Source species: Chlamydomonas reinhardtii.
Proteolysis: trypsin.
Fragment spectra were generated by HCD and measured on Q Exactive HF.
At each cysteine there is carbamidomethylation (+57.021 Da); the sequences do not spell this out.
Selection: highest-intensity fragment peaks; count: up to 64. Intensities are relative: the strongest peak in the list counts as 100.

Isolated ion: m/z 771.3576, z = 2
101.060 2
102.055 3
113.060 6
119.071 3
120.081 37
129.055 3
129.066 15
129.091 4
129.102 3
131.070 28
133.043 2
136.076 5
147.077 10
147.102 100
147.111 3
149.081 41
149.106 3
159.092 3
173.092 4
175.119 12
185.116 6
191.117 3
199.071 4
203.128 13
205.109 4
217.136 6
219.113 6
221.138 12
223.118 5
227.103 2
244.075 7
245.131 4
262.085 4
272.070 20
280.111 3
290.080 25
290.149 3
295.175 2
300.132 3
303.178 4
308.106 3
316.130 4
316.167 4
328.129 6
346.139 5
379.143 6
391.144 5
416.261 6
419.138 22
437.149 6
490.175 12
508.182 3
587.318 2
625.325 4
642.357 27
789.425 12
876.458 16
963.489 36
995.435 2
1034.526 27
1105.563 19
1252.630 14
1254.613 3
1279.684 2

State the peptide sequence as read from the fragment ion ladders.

The precursor is at m/z 771.3576, its charge is 2+, and its neutral mass is 1540.701 Da.

Starting from water plus a proton (19.018), the y series reads from the C-terminus:
y1 175.119: +156.101 = R
y2 303.178: +128.059 = Q
y3 416.261: +113.083 = L/I
y5 642.357: +226.096 = a gap, perhaps E + P
y6 789.425: +147.068 = F
y7 876.458: +87.033 = S
y8 963.489: +87.031 = S
y9 1034.526: +71.037 = A
y10 1105.563: +71.037 = A
y11 1252.630: +147.067 = F
What remains between the final y ion and the whole peptide (MH+)? 289.08 = a gap, perhaps C(+57.02) + E

b series | from N-terminus | start H+ (1.007):
b2 290.080: +289.073 = a gap, perhaps C(+57.02) + E
b3 437.149: +147.069 = F
b4 508.182: +71.033 = A

What the steps support is [289.073]FAASSF[226.096]LQR; they leave the rest open. Any L could be I.

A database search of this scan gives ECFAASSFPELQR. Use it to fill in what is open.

EC(cam) accounts for the 289.073 gap (calc. 289.073).
PE accounts for the 226.096 gap (calc. 226.095).
Calculated mass 1540.698 Da; observed 1540.701 Da.

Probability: 99%
Fragment assignments: [(175.119, "y1"), (303.178, "y2"), (416.261, "y3"), (642.357, "y5"), (789.425, "y6"), (876.458, "y7"), (963.489, "y8"), (1034.526, "y9"), (1105.563, "y10"), (1252.630, "y11"), (290.080, "b2"), (437.149, "b3"), (508.182, "b4"), (625.325, "y5-17"), (272.070, "b2-18"), (419.138, "b3-18"), (490.175, "b4-18"), (102.055, "a1"), (262.085, "a2"), (191.117, "internal FA-28"), (219.113, "internal FA"), (227.103, "internal PE"), (280.111, "internal CF-28"), (290.149, "internal FAA"), (308.106, "internal CF"), (379.143, "internal CFA"), (120.081, "imm. F"), (133.043, "imm. C(cam)")]